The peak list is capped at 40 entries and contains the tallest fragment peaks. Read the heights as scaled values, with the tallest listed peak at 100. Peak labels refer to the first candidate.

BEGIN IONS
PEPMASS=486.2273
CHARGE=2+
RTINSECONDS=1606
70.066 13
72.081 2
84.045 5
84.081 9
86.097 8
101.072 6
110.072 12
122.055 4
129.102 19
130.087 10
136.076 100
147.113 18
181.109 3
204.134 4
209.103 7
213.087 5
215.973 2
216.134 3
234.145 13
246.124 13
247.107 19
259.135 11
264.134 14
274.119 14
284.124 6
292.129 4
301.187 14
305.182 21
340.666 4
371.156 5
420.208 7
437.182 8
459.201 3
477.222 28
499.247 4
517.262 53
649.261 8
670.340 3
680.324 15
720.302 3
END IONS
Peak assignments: y1+ +K = 147.113, y2+ +S = 234.145, y3+ +A = 305.182, y4+ +D = 420.208, y5+ +P = 517.262, y5++ = 259.135, y6+ +Y = 680.324, y6++ = 340.666, b2+ +QY = 292.129, y1-H2O+ = 129.102, y1-NH3+ = 130.087, y2-H2O+ = 216.134, y5-H2O+ = 499.247, b2-H2O+ = 274.119, b3-H2O+ = 437.182, b5-H2O+ = 649.261, b6-H2O+ = 720.302, a1+ = 101.072, a2+ = 264.134, precursor-H2O++ = 477.222, int PD = 213.087, int PDA = 284.124, int PDAS = 371.156, imm P = 70.066, imm Q-NH3 = 84.045, imm K-NH3 = 84.081, imm Y = 136.076
Peptide call: QYYPDASK
Conf.: secure
Modified residues: none | Chemical formula: C44H62N10O15 | Explained intensity: 81% | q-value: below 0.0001 | Species: Ectocarpus siliculosus

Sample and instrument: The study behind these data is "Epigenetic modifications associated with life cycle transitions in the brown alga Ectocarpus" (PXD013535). The analysed material came from Ectocarpus siliculosus. Experimental condition: strain: Ec32; material: histones from isolated nuclei; extract: acid-extracted histones, SDS-PAGE gel band, protease digest. Digested with trypsin. Precursors were fragmented using HCD; instrument: Q Exactive HF-X.